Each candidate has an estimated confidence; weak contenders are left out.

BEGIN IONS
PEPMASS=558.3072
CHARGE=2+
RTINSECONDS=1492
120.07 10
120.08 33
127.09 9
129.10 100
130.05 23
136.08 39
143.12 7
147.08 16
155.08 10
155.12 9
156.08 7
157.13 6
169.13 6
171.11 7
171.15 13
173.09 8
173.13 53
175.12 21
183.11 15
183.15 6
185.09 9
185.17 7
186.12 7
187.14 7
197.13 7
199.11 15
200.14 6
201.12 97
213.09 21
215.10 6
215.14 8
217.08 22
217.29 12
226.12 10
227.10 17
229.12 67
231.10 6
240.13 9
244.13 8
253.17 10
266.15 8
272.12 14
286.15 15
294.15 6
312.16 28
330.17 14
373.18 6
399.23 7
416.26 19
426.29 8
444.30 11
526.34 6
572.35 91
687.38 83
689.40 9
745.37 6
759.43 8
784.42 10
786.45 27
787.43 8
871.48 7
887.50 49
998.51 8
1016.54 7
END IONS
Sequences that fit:
#1 VETVDGVLRQ, probability 99%
Modifications: none
Formula: C47H82N14O17
Error: +1.4 ppm
Backbone bonds with an ion: 7 of 9
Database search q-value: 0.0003
Source protein: ATP citrate synthase (AA0117_g249, A0A177DSJ7)
Position in protein: 114-123
Specificity: one end was not made by the enzyme
Peak identities:
130.05  y1-NH3
147.08  y1
201.12  a2
213.09  internal ET-H2O
215.10  internal VD
229.12  b2
231.10  internal ET
272.12  internal VDG
286.15  y2-NH3
312.16  b3-H2O
330.17  b3
399.23  y3-NH3
416.26  y3
426.29  internal GVLR
572.35  y5
687.38  y6
786.45  y7
887.50  y8
1016.54  y9

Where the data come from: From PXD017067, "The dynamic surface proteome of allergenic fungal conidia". Recorded for this sample: organism: Alternaria alternata; material: resting conidia. The digesting enzyme was trypsin. Recorded on Q Exactive.